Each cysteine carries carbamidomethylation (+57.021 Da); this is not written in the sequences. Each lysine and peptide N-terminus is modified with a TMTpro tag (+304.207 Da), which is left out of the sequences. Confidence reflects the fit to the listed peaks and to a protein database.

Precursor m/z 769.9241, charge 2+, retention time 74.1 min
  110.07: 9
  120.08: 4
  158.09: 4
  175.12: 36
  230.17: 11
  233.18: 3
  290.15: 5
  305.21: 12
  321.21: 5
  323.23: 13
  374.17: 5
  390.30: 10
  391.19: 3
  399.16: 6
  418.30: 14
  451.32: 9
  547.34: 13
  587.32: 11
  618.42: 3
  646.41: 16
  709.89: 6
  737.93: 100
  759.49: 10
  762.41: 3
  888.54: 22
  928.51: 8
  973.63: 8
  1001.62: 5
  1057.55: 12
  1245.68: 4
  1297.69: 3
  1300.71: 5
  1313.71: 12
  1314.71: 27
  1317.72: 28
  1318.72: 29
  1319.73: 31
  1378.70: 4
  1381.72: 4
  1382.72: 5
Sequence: IEVIEIM[+15.9949]TDR [0.99]
Modified residues: oxidation on M7 | Elemental formula: C60[13C]7H116N14[15N]2O22S | Monoisotopic mass: 1537.8346 Da | Intensity explained: 57% | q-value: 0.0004 | Precursor neutral mass: 1537.834 Da
Ions assigned:
737.93	p-CH4SO(2+)
175.12	y1
888.54	b5
646.41	b3
418.30	b1
547.34	b2
1057.55	y9-CH4SO
305.21	whole tag
587.32	y5-CH4SO
759.49	b4
390.30	a1
973.63	a6
928.51	y8-CH4SO
290.15	y2
1001.62	b6
374.17	y3-NH3
158.09	y1-NH3
391.19	y3
618.42	a3

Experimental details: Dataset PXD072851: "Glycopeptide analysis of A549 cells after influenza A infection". Conditions of this sample: organism: Homo sapiens; influenza A virus; strain: A549; material: cells; fraction: F13. The digestion used trypsin. Fragmentation mode: HCD.